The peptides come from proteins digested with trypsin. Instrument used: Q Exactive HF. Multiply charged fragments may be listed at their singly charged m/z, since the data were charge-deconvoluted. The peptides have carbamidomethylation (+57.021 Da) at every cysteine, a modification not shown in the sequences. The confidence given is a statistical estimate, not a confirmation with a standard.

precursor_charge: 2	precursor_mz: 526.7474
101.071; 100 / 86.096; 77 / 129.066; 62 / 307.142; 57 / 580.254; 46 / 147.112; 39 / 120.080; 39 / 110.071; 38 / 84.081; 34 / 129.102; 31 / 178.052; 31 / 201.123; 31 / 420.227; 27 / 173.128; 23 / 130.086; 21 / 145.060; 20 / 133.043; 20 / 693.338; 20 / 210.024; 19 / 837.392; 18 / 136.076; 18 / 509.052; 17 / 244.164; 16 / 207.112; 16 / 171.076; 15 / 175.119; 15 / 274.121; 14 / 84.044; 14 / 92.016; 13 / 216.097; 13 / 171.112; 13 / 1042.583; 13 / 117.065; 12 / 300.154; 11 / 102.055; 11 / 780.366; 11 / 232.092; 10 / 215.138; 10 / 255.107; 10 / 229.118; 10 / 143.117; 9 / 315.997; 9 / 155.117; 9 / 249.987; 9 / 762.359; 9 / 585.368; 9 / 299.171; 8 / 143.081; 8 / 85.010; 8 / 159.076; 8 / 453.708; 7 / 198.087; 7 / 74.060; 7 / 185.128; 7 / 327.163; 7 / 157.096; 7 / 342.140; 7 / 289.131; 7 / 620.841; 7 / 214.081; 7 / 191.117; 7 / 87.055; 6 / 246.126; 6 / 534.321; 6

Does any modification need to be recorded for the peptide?
No.

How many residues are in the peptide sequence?
Length: 10 residues.

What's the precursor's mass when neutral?
1051.480 Da, found by subtracting 1.00728 from the m/z and multiplying the difference by 2.

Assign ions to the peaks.
* 147.11 = y1 +K
* 307.14 = y2 +C
* 420.23 = y3 +L
* 580.25 = y4 +C
* 693.34 = y5 +L
* 780.37 = y6 +S
* 837.39 = y7 +G
* 129.07 = b2 +GA
* 216.10 = b3 +S
* 129.10 = y1-H2O
* 130.09 = y1-NH3
* 289.13 = y2-H2O
* 762.36 = y6-H2O
* 453.71 = y8-H2O 2+
* 198.09 = b3-H2O
* 255.11 = b4-H2O
* 342.14 = b5-H2O
* 101.07 = a2
* 117.07 = int. SG-CO
* 145.06 = int. SG
* 159.08 = int. AS
* 173.13 = int. SL-CO
* 201.12 = int. SL
* 214.08 = int. SGS-H2O
* 232.09 = int. SGS
* 246.13 = int. LC-CO
* 274.12 = int. LC
* 84.08 = imm K-NH3
* 86.10 = imm L/I
* 133.04 = imm C(cam)

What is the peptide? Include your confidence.
GASGSLCLCK - very strong, 99%

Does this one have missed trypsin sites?
None were missed.

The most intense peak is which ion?
The signal at m/z 101.071 is annotated a2: the first 2 residues (GA), charge 1+, minus CO.

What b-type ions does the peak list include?
b2 and b3.